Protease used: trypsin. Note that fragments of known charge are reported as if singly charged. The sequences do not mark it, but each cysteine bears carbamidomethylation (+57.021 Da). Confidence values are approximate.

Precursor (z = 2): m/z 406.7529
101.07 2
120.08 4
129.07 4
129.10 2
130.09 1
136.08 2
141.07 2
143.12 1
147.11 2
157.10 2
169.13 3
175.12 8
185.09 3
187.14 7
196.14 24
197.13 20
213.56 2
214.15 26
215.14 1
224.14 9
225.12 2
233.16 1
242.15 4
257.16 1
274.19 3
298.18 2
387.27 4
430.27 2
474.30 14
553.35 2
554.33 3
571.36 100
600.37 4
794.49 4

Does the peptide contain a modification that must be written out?
No, none.

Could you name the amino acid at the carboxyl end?
Arginine, symbol R.

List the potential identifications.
{"QLPSIVR": 0.99}

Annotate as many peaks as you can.
a1 (101.07), int PS-CO (157.10), y1 (175.12), int PS (185.09), a2 (214.15), b2-H2O (224.14), b2-NH3 (225.12), b2 (242.15), y2-NH3 (257.16), y2 (274.19), int LPS (298.18), y3 (387.27), y4 (474.30), y5-H2O (553.35), y5-NH3 (554.33), y5 (571.36)

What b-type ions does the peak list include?
b2.

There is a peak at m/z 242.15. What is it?
You are looking at b2 at m/z 242.15, which corresponds to the first 2 residues (QL), charge 1+.

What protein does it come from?
Ribosomal protein L15 (LOC104219650, A0A1U7W312, Nicotiana sylvestris), residues 32 to 38 (other genes whose proteins hold it: 5).

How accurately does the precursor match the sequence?
The deviation from the calculated m/z of 406.7531 is -0.4 ppm.